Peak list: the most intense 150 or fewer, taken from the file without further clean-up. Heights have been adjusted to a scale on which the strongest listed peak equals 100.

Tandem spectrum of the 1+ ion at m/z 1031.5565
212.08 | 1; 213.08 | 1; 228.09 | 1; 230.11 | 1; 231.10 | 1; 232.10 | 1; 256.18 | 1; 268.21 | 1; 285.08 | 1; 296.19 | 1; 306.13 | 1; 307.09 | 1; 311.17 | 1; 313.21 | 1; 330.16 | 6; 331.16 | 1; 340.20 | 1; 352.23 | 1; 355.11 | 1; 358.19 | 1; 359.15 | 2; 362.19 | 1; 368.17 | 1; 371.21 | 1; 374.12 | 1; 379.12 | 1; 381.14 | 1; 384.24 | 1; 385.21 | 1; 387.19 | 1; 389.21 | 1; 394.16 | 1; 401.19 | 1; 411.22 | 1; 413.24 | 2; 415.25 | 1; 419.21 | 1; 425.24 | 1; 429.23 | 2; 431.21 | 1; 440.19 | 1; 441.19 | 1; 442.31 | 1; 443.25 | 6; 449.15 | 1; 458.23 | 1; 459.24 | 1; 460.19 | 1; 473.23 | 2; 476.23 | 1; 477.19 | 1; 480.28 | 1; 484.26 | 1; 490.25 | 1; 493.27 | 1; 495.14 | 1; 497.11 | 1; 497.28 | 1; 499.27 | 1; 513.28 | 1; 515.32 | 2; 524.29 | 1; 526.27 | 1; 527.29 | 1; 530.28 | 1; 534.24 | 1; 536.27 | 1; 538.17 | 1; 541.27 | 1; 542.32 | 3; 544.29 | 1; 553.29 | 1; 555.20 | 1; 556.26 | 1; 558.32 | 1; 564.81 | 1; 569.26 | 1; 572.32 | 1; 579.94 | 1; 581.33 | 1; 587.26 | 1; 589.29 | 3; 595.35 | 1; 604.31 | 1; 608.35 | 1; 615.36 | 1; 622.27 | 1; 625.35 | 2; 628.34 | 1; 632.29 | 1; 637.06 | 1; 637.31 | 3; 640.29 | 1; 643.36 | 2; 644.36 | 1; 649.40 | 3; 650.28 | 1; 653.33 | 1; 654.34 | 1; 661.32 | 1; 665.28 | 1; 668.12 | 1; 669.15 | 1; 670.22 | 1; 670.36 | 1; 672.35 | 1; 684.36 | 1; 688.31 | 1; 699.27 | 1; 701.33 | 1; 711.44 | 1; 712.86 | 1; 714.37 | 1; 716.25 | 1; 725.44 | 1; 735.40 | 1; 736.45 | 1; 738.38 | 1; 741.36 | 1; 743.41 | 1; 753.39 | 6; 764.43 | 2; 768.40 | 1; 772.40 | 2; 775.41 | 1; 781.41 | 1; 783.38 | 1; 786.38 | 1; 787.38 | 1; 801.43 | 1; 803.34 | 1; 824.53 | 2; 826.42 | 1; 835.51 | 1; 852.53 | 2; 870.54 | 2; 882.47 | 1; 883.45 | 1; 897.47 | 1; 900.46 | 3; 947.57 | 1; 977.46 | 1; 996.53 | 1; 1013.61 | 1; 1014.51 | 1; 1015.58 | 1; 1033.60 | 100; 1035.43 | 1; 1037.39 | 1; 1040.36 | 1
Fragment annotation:
- 389.21: y_3 +QEI
- 490.25: y_4 +T
- 231.10: b_2 +TE
- 330.16: b_3 +V
- 443.25: b_4 +L
- 542.32: b_5 +V
- 643.36: b_6 +T
- 900.46: b_8 +QE
- 425.24: b_4-H2O
- 524.29: b_5-H2O
- 625.35: b_6-H2O
- 883.45: b_8-NH3
- 415.25: a_4
- 615.36: a_6
- 1014.51: p-NH3
- 644.36: b_6 M+1
Putative peptide: TEVLVTQEI (firm)
PTMs: none; Formula: C45H78N10O17; Theoretical neutral mass: 1030.5546 Da; Precursor error: -5.3 ppm; Share of listed intensity explained: 13%; Backbone bonds with an ion: 6 of 8; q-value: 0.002; Organism: Homo sapiens; Precursor neutral mass: 1030.549 Da; Order not shown by the fragments: T1-E2, Q7-E8

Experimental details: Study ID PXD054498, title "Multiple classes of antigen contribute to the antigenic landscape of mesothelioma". The sample was sourced from Homo sapiens. Sample details: material: pleural effusion cells; clinical group: epithelioid malignant pleural mesothelioma; extract: HLA class I peptides (W6/32 immunoprecipitation). The peptides were measured without protease digestion. Source instrument: Bruker Daltonics timsTOF series.